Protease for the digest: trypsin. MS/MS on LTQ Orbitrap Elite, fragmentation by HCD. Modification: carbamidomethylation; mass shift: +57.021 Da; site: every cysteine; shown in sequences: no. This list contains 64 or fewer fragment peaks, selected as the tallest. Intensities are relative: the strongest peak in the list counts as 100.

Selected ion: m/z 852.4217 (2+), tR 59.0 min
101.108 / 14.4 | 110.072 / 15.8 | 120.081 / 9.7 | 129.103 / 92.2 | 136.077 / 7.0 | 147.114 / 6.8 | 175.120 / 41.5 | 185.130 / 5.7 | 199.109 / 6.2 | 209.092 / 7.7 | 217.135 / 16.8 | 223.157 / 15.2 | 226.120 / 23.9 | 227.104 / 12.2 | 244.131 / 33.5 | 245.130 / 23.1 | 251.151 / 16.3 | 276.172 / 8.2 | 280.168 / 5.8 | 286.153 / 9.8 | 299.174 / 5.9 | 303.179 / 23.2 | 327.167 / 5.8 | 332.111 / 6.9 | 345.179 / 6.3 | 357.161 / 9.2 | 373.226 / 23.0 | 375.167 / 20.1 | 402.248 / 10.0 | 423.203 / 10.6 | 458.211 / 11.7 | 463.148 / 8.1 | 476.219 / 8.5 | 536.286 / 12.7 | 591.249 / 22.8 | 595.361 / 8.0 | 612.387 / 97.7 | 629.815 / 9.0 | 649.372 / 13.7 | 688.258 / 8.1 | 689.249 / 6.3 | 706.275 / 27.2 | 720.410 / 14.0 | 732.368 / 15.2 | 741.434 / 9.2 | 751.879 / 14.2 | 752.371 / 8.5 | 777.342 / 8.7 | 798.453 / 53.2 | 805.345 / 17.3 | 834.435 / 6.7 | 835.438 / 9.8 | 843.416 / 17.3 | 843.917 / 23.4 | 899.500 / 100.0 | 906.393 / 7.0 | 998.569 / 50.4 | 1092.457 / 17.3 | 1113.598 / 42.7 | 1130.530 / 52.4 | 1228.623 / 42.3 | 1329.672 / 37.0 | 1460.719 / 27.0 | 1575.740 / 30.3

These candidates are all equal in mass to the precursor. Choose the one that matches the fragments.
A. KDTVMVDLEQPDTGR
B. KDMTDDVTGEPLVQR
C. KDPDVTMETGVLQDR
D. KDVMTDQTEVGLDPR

B, peptide KDMTDDVTGEPLVQR.

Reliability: confident, 99%
Annotation: a1 = 101.108, y1 = 175.120, b2-18 = 226.120, b2-17 = 227.104, b2 = 244.131, y2-17 = 286.153, y2 = 303.179, int(TDD) = 332.111, b3-18 = 357.161, y3 = 402.248, b4-18 = 458.211, b4 = 476.219, b5 = 591.249, y5-17 = 595.361, y5 = 612.387, b6-18 = 688.258, b6-17 = 689.249, b6 = 706.275, y6 = 741.434, y7 = 798.453, b7 = 805.345, precursor-18^2+ = 843.416, precursor-18^2+ isotope = 843.917, y8 = 899.500, b8 = 906.393, y9 = 998.569, b10 = 1092.457, y10 = 1113.598, y11 = 1228.623, y12 = 1329.672, y13 = 1460.719, y14 = 1575.740